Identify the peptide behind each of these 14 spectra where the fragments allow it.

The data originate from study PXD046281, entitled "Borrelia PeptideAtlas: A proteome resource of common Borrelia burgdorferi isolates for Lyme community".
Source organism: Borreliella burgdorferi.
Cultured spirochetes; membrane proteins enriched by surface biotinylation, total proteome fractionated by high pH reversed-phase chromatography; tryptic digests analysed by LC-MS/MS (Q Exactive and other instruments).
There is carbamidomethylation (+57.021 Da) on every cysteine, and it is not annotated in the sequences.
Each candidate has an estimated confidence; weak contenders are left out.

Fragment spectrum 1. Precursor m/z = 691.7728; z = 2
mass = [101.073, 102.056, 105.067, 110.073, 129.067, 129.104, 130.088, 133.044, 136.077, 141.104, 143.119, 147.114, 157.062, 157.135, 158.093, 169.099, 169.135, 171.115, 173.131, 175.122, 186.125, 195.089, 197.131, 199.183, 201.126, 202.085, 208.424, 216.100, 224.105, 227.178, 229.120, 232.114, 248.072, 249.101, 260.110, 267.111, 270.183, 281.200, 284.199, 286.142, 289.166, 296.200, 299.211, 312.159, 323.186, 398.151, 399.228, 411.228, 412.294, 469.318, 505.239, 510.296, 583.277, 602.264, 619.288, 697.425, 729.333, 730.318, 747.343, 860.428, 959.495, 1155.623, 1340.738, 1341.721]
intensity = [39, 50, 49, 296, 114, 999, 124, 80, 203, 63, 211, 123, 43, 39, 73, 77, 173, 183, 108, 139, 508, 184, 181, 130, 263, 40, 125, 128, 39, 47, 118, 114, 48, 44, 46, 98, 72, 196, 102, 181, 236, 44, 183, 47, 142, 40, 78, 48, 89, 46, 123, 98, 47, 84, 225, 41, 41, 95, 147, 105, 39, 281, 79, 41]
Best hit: unidentified

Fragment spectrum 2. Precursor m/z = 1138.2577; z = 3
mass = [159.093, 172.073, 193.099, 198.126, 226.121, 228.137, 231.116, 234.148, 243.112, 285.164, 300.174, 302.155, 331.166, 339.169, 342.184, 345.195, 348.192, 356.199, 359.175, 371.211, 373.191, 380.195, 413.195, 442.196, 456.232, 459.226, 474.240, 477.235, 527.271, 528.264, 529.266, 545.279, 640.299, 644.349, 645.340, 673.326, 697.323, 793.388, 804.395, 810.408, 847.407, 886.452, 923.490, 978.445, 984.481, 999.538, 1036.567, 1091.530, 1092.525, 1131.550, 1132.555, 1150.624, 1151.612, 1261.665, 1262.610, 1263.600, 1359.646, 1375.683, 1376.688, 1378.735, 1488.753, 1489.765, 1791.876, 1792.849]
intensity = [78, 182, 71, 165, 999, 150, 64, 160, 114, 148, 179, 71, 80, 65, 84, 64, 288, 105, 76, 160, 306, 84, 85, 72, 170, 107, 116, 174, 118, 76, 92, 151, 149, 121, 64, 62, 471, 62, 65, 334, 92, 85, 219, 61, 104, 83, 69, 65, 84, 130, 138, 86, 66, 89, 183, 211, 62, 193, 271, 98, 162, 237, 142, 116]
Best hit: unknown

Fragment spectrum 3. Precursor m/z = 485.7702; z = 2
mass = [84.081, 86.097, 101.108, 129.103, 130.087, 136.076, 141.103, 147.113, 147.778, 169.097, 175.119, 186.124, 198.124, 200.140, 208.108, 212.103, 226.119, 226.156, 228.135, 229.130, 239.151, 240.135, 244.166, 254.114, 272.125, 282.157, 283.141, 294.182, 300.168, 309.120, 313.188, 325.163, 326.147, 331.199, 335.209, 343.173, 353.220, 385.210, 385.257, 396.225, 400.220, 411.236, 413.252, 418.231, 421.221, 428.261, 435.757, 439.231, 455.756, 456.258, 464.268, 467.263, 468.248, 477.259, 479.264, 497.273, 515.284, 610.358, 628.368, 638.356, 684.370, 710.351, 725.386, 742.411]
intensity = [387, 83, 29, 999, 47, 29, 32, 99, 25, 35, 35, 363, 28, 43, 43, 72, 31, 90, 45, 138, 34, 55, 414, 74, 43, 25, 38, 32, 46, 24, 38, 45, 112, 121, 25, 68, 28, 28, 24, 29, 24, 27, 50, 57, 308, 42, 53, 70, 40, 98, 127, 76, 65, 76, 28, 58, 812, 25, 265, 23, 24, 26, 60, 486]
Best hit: (+42.01)-GKNLPSSPK picked at isotope +1, 90%
Intensity explained: 64%
Bond coverage: 8 of 8
Fragment ions: y1 = 147.113, y2 = 244.166, y3 = 331.199, y4 = 418.231, y5 = 515.284, y6 = 628.368, y7 = 742.411, y8 2+ = 435.757, b2 = 228.135, y1-H2O = 129.103, y1-NH3 = 130.087, y2-H2O = 226.156, y3-H2O = 313.188, y4-H2O = 400.220, y5-H2O = 497.273, y6-H2O = 610.358, y7-NH3 = 725.386, a2 = 200.140, internal-PSS-H2O = 254.114, internal-PSS = 272.125, internal-LPSS = 385.210, imm. K-NH3 = 84.081, imm. L/I = 86.097, imm. K = 101.108

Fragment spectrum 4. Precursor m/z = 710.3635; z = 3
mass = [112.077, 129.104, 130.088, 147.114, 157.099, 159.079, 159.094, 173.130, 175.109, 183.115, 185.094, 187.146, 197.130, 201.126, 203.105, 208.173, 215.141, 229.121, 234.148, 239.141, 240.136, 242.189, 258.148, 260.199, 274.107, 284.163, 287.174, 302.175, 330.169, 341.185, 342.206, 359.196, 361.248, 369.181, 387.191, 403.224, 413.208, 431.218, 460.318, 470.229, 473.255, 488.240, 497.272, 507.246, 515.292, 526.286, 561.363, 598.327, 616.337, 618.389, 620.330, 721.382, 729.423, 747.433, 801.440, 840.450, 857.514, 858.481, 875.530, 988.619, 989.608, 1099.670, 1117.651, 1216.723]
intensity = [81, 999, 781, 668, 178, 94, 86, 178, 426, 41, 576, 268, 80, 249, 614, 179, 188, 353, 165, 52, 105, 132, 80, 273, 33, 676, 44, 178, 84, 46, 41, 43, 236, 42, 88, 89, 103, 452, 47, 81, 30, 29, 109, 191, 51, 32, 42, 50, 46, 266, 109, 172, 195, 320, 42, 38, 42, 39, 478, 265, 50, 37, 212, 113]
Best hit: no peptide assigned

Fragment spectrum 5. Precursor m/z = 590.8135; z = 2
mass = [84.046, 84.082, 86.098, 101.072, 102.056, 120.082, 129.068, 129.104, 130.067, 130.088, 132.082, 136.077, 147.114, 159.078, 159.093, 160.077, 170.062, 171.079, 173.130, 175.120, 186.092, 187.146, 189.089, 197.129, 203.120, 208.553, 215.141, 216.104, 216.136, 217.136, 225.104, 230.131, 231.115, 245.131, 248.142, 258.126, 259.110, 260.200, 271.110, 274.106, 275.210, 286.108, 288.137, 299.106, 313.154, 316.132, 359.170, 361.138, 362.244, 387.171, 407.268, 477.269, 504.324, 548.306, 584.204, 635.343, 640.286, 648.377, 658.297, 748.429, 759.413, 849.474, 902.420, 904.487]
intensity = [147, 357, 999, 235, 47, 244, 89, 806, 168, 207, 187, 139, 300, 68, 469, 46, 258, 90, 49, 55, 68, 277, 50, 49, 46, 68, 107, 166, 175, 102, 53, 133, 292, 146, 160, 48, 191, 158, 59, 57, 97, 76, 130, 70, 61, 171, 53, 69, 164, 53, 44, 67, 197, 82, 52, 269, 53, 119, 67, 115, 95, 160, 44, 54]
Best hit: not identified

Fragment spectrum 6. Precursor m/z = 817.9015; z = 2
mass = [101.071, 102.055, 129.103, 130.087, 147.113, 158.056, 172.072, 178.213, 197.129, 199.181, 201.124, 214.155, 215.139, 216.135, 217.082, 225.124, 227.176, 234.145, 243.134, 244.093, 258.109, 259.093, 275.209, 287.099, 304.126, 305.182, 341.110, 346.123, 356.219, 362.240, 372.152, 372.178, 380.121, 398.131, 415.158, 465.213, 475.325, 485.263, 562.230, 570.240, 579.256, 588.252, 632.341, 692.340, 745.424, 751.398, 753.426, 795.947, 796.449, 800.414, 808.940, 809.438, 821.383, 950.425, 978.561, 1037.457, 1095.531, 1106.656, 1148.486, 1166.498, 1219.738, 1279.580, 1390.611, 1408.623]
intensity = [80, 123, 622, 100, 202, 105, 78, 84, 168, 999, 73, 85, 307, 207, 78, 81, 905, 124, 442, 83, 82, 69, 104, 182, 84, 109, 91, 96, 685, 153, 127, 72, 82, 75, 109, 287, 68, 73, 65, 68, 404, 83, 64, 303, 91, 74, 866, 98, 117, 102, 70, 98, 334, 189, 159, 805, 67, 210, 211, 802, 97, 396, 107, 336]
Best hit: LLEIESEELNCASK, 99%
Intensity explained: 70%
Bond coverage: 12 of 13
Fragment ions: y1 = 147.113, y2 = 234.145, y3 = 305.182, y4 = 465.213, y5 = 579.256, y6 = 692.340, y7 = 821.383, y8 = 950.425, y9 = 1037.457, y10 = 1166.498, y11 = 1279.580, y12 = 1408.623, b2 = 227.176, b3 = 356.219, y1-H2O = 129.103, y1-NH3 = 130.087, y2-H2O = 216.135, y5-NH3 = 562.230, y10-H2O = 1148.486, y12-H2O = 1390.611, a2 = 199.181, internal-LE-CO = 215.139, internal-ES = 217.082, internal-LE-H2O = 225.124, internal-LE = 243.134, internal-EE = 259.093, internal-ESE = 346.123, internal-EIE = 372.178, internal-LEIE = 485.263, imm. E = 102.055

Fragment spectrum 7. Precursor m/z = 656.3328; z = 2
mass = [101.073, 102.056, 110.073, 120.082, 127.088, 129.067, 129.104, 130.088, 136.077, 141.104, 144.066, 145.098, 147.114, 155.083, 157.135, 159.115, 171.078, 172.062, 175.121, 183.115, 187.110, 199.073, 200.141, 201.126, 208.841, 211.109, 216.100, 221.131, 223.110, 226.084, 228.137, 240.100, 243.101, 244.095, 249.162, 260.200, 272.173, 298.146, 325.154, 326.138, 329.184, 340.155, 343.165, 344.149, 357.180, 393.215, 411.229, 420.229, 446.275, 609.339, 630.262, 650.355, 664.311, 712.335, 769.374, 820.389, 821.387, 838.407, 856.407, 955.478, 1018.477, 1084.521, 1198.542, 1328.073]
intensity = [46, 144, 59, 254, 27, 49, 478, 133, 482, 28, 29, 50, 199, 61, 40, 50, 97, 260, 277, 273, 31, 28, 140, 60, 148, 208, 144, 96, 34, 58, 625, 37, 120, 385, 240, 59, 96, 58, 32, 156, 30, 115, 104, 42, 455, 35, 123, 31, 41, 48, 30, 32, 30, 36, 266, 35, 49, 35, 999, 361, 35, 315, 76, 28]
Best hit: (+42.01)-KGVFDNEGYLK, 95%; or K(+42.01)GVFDNEGYLK, 5%
The site of the modification is ambiguous.
Intensity explained: 32%
Bond coverage: 5 of 10
Fragment ions (best match): y1 = 147.114, y2 = 260.200, y5 = 609.339, y7 = 838.407, b2 = 228.137, y1-H2O = 129.104, y1-NH3 = 130.088, y7-H2O = 820.389, y7-NH3 = 821.387, b2-NH3 = 211.109, a2 = 200.141, imm. E = 102.056, imm. F = 120.082, imm. Y = 136.077

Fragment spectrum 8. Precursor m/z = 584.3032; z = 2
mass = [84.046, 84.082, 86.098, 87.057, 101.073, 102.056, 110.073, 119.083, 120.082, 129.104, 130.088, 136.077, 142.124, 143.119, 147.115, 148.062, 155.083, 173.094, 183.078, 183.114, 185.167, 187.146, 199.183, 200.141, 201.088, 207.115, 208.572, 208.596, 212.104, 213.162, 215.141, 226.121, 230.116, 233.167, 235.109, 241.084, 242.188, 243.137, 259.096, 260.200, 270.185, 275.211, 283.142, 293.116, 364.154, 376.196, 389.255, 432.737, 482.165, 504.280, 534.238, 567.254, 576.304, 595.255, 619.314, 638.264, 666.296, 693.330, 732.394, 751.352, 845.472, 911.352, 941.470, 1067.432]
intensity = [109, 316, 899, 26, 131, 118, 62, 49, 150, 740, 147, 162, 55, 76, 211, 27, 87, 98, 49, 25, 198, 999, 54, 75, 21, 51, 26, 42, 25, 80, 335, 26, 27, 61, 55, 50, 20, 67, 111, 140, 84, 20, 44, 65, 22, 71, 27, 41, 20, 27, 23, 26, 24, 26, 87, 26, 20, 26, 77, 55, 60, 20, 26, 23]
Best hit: unidentified

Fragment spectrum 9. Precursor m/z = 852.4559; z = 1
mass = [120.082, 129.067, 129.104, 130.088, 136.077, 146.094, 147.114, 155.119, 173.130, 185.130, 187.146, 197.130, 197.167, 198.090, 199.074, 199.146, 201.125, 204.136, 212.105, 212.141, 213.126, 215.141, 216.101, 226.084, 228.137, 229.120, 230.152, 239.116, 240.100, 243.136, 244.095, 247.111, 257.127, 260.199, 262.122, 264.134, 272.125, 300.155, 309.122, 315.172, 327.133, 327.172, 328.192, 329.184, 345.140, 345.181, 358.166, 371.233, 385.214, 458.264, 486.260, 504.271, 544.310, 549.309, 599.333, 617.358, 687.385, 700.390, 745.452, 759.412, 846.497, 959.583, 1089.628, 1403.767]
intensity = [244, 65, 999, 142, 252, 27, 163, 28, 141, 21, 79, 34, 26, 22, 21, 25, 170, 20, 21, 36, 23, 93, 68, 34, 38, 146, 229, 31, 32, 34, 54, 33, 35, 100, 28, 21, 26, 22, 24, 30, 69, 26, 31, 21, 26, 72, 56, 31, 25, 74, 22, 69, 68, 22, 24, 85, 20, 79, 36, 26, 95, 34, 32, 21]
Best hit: no confident match

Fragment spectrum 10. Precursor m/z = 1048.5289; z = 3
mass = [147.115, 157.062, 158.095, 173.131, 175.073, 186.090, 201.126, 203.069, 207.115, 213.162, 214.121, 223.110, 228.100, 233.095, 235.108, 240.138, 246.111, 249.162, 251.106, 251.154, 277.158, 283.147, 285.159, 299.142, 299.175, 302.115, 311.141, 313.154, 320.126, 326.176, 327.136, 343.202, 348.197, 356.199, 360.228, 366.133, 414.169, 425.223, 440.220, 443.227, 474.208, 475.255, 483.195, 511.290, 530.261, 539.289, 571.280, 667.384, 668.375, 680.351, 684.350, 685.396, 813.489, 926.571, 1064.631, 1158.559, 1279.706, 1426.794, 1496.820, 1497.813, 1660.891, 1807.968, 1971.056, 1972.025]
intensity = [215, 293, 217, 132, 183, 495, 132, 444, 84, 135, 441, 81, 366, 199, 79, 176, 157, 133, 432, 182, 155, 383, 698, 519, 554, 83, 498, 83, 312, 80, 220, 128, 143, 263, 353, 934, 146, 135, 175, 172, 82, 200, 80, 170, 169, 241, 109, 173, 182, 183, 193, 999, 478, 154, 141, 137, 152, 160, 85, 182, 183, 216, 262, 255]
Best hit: SDYYSSAVNAIYFYAFN(+0.98)THIKPLDNVK picked at isotope +2, 80%; or SDYYSSAVN(+0.98)AIYFYAFN(+0.98)THIKPLDNVK picked at isotope +1, 15%
The 1 Da shift has two readings: isotope or deamidation.
Fragment ions (best match): y1 = 147.115, y3 = 360.228, y4 = 475.255, y6 = 685.396, y6 2+ = 343.202, y7 = 813.489, y8 = 926.571, y11 = 1279.706, y12 = 1426.794, y13 = 1497.813, y14 = 1660.891, y15 = 1807.968, y16 = 1971.056, b2 = 203.069, b3 = 366.133, y6-H2O = 667.384, y6-NH3 = 668.375, a2 = 175.073, internal-SSA-H2O = 228.100, internal-SSA = 246.111, internal-AVN = 285.159, internal-NAI = 299.175, internal-PLD = 326.176, internal-AIY = 348.197, internal-AVNA = 356.199, internal-YYS = 414.169, internal-PLDN = 440.220, internal-YFY = 474.208, internal-PLDNV = 539.289

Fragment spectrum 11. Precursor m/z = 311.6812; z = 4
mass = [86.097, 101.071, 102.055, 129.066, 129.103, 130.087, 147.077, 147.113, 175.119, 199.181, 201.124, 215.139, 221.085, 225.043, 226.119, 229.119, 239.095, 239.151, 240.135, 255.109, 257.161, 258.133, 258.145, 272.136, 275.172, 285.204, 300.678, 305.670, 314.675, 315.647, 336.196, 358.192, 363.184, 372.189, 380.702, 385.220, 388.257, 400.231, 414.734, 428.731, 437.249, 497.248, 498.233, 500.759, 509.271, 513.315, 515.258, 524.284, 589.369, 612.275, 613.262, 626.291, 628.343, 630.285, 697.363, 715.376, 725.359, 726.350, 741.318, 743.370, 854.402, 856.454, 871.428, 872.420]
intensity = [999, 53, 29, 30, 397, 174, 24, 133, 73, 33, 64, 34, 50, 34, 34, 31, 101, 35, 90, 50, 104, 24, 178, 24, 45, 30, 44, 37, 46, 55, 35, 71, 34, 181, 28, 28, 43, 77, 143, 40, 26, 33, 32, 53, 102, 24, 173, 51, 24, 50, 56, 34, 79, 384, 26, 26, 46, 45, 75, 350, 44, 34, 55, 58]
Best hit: unidentified

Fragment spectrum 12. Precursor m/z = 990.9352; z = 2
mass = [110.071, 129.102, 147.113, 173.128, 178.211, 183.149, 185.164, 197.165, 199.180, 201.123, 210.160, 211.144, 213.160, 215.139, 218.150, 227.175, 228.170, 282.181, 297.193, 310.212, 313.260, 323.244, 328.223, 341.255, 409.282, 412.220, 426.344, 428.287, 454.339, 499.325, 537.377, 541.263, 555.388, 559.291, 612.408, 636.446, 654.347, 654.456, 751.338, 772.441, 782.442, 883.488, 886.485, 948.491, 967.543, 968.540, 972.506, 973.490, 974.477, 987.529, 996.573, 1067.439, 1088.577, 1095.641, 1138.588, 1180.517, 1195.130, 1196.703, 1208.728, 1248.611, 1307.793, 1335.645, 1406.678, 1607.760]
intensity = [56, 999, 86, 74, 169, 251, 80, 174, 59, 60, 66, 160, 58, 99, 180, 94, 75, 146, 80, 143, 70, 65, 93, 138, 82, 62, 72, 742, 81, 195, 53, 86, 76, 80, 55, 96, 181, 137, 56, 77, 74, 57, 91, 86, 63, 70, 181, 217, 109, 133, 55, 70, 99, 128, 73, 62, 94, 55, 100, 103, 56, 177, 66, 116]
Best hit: unidentified

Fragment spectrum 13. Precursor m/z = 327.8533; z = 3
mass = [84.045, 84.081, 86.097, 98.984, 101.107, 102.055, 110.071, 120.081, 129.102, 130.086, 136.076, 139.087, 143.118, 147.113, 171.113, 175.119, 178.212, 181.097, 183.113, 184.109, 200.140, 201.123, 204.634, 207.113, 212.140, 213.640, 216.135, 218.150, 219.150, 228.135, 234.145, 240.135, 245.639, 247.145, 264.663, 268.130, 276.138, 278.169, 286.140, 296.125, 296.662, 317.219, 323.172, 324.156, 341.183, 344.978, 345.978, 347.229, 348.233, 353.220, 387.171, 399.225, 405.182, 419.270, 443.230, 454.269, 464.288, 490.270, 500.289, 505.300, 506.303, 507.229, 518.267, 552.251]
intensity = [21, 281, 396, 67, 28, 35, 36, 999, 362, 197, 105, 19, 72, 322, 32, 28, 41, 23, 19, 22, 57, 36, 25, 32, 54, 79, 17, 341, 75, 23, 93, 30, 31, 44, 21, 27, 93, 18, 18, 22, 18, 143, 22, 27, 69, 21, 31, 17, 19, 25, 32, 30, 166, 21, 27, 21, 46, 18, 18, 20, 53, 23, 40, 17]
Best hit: M(+15.99)KEIFVAK, 99%
Intensity explained: 77%
Bond coverage: 6 of 7
Fragment ions: y1 = 147.113, y2 = 218.150, y3 = 317.219, y4 = 464.288, b2 = 276.138, b3 = 405.182, b4 = 518.267, y1-H2O = 129.102, y1-NH3 = 130.086, y2-H2O = 200.140, y2-NH3 = 201.123, b2-CH4SO = 212.140, b3-CH4SO = 341.183, b3-H2O = 387.171, b4-CH4SO = 454.269, a4 = 490.270, internal-VA-CO = 143.118, internal-VA = 171.113, internal-FV-CO = 219.150, internal-FV = 247.145, imm. E-H2O = 84.045, imm. K-NH3 = 84.081, imm. L/I = 86.097, imm. K = 101.107, imm. E = 102.055, imm. F = 120.081

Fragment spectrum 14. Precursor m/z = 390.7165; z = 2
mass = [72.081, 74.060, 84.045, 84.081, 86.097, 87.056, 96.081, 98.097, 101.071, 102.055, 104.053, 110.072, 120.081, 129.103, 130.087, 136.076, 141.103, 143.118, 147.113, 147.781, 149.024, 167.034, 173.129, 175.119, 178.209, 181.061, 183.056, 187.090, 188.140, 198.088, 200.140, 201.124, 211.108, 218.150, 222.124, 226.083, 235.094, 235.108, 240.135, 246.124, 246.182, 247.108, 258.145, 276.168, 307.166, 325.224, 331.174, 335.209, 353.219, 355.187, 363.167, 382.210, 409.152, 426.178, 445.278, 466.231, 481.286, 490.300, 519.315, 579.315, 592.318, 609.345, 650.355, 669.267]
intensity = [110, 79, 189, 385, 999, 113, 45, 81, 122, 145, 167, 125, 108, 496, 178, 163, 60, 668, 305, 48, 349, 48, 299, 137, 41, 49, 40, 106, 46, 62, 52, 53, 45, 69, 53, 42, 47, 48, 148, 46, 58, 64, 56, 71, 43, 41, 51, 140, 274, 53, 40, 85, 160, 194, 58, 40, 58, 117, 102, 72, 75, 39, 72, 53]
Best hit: unidentified